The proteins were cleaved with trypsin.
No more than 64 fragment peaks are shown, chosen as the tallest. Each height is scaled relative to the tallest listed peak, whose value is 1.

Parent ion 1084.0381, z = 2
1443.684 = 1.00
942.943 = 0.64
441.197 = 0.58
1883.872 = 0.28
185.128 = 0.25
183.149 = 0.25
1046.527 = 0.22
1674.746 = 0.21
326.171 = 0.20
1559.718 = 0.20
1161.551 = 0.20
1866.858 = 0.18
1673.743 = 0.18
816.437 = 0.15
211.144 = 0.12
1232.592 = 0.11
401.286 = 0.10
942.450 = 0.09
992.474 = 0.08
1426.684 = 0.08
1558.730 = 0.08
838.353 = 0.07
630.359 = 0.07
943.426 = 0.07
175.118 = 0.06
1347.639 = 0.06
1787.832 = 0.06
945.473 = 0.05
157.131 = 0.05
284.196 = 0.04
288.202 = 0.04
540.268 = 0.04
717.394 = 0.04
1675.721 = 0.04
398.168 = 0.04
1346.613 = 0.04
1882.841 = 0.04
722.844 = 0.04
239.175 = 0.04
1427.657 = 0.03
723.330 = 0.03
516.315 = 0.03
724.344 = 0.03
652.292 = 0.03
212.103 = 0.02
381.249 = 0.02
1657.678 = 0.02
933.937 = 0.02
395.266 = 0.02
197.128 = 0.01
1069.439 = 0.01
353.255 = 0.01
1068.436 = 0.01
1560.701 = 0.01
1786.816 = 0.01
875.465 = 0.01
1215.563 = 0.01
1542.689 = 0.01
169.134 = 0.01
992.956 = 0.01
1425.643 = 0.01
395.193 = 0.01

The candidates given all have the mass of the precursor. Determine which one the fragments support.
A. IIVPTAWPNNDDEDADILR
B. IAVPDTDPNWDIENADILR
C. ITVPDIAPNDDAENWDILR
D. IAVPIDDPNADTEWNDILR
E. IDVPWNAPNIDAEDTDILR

Answer: D, IAVPIDDPNADTEWNDILR. How many b and y ions match? 4 for A, 10 for B, 6 for C, 20 for D and 4 for E.

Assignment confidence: 99%
Peak labels:
y1+: 175.118
y2+: 288.202
y3+: 401.286
y4+: 516.315
y5+: 630.359
y6+: 816.437
y7+: 945.473
y8+: 1046.527
y9+: 1161.551
y10+: 1232.592
y11+: 1346.613
y12+: 1443.684
y13+: 1558.730
y14+: 1673.743
y15+: 1786.816
y16+: 1883.872
y16++: 942.450
b2+: 185.128
b3+: 284.196
b4+: 381.249
y10-NH3+: 1215.563
y16-NH3+: 1866.858
y16-NH3++: 933.937
a2+: 157.131
a4+: 353.255
internal VP-CO: 169.134
internal PI-CO: 183.149
internal VP: 197.128
internal PI: 211.144
internal PN: 212.103
internal PID: 326.171
internal DPNA: 398.168
internal PIDD: 441.197
internal PIDDPN: 652.292
y14+ iso1: 1674.746